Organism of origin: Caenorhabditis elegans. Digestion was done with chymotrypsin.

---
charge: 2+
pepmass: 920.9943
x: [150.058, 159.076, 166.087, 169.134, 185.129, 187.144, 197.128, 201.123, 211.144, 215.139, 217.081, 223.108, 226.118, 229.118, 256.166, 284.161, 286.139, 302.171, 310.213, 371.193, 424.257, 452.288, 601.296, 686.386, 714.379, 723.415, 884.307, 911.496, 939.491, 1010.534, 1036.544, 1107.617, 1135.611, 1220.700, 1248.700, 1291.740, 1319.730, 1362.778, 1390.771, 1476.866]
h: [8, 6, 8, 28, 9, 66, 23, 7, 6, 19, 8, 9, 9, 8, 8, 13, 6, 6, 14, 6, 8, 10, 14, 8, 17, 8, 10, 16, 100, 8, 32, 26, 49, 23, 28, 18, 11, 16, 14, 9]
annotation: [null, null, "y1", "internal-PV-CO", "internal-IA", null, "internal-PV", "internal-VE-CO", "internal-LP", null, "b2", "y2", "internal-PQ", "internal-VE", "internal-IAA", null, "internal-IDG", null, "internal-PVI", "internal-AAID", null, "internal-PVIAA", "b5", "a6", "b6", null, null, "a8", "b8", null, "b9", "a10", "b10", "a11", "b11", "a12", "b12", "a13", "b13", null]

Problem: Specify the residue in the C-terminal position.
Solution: Phenylalanine, symbol F.

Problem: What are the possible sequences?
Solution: TDVERLPQPVIAAIDGF
Conf.: confident
Lower-ranked matches: none close

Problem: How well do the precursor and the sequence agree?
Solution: Calculation gives m/z 920.9938, hence an error of +0.5 ppm.